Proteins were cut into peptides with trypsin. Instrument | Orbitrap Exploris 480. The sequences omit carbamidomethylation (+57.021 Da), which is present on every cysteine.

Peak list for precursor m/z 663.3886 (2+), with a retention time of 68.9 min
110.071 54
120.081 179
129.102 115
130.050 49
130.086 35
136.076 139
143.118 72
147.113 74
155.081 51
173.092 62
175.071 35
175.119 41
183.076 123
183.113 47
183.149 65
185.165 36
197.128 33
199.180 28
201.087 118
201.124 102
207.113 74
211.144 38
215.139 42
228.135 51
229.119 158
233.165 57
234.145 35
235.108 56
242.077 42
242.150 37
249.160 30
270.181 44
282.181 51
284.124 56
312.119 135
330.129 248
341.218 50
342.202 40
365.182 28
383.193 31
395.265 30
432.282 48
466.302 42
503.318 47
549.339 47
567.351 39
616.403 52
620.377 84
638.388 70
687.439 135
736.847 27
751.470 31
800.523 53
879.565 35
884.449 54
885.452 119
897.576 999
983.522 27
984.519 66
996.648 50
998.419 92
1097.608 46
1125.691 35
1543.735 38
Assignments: 147.113 is y1; 432.282 is y4; 503.318 is y5; 616.403 is y6; 687.439 is y7; 800.523 is y8; 897.576 is y9; 996.648 is y10; 1125.691 is y11; 201.087 is b2; 330.129 is b3; 129.102 is y1-H2O; 130.086 is y1-NH3; 879.565 is y9-H2O; 183.076 is b2-H2O; 312.119 is b3-H2O; 173.092 is a2; 183.149 is internal PL-CO; 197.128 is internal VP; 201.124 is internal EV-CO; 211.144 is internal PL; 229.119 is internal EV; 282.181 is internal PLA; 395.265 is internal PLAL; 466.302 is internal PLALA; 567.351 is internal PLALAT
Plausible peptides:
1. EAEVPLALATALK (confidence 99%)
Elemental formula: C60H104N14O19; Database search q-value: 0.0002; Measured neutral mass: 1324.763 Da